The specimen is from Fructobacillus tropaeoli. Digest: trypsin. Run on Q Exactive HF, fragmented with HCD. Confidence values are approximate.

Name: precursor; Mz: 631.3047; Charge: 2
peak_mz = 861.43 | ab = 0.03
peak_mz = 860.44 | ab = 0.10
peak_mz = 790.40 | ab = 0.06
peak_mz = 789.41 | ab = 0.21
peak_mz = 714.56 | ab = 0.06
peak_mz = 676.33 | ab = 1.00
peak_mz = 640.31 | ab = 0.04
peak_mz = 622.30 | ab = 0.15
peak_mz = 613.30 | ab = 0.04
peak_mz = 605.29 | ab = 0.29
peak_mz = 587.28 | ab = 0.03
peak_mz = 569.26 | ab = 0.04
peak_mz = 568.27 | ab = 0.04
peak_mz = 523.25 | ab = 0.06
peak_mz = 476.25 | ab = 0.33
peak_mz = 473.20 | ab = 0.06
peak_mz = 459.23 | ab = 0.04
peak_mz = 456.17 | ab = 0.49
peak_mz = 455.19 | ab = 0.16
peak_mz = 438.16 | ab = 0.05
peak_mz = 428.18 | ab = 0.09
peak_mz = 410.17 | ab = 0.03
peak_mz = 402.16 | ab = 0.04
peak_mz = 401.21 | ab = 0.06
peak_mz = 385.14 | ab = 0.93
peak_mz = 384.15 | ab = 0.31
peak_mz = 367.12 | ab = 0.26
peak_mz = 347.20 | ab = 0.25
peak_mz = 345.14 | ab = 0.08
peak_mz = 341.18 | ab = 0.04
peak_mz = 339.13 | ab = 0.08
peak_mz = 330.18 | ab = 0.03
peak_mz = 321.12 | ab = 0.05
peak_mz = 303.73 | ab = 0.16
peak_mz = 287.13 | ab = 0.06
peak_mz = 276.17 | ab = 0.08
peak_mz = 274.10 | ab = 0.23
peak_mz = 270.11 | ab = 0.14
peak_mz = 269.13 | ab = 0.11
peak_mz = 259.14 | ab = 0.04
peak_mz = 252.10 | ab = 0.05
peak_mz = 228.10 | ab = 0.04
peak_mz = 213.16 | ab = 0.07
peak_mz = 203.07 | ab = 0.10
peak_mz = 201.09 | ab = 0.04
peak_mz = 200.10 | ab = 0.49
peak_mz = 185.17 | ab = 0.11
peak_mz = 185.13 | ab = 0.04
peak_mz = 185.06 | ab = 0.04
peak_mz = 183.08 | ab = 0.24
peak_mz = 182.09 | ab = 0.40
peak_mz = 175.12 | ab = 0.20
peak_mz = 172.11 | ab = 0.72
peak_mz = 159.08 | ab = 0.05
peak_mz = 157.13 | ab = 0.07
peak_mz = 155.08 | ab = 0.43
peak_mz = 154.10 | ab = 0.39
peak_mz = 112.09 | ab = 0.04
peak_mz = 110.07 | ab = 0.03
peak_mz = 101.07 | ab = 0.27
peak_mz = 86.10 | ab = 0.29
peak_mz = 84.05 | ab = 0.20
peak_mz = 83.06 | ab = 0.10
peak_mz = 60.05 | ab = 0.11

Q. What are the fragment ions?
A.
60.05 → imm S
84.05 → imm E-H2O
86.10 → imm L/I
101.07 → a1
112.09 → imm R-NH3
157.13 → int AI-CO
159.08 → int AS
172.11 → a2
175.12 → y1
182.09 → b2-H2O
183.08 → b2-NH3
185.06 → int SD-H2O
185.13 → int AI
200.10 → b2
201.09 → int AE
203.07 → int SD
259.14 → a3
269.13 → b3-H2O
270.11 → b3-NH3
274.10 → int ASD
276.17 → y2
287.13 → b3
330.18 → y3-NH3
345.14 → int ASDA
347.20 → y3
384.15 → b4-H2O
385.14 → b4-NH3
402.16 → b4
455.19 → b5-H2O
456.17 → b5-NH3
473.20 → b5
476.25 → y4
568.27 → b6-H2O
569.26 → b6-NH3
587.28 → y5-H2O
605.29 → y5
622.30 → p-H2O(2+)
676.33 → y6
789.41 → y7
860.44 → y8

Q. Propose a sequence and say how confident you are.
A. QASDAIAEEATR [99%]

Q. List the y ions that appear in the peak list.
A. y1, y2, y3, y4, y5, y6, y7 and y8.

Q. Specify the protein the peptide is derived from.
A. Small ribosomal subunit protein uS2 (rpsB, A0A3F3H1K1), residues 75 to 86.

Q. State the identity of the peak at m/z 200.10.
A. The ion b2 accounts for m/z 200.10: the first 2 residues (QA), charge 1+.

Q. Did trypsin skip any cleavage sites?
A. None present.